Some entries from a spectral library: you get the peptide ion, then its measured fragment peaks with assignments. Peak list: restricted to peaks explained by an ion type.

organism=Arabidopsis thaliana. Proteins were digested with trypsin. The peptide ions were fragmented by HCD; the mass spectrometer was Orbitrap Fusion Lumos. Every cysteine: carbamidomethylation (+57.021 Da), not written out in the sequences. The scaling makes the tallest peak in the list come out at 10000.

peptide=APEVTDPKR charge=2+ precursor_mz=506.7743
(141.102, 2888) "a2"
(169.097, 1791) "b2"
(175.119, 2189) "y1"
(298.139, 3520) "b3"
(326.170, 1222) "PEV internal"
(400.268, 10000) "y3"
(471.258, 9349) "y8++"
(515.298, 1349) "y4"
(613.293, 988) "b6"
(616.343, 5660) "y5"
(715.412, 6174) "y6"
(844.457, 7081) "y7"
Match confidence: 99%

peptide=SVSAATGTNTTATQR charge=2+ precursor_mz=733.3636
(131.082, 1102) "SA-CO internal"
(159.076, 1558) "SA internal"
(159.112, 5225) "a2"
(187.108, 3879) "b2"
(230.113, 1815) "TQ internal"
(274.139, 1476) "b3"
(327.167, 2898) "b4-H2O"
(398.204, 1729) "b5-H2O"
(404.231, 1735) "y3"
(576.309, 2222) "y5"
(791.405, 2266) "y7"
(892.452, 2656) "y8"
(949.473, 8589) "y9"
(1050.518, 10000) "y10"
(1121.567, 4761) "y11"
(1279.641, 2266) "y13"
Match confidence: 99%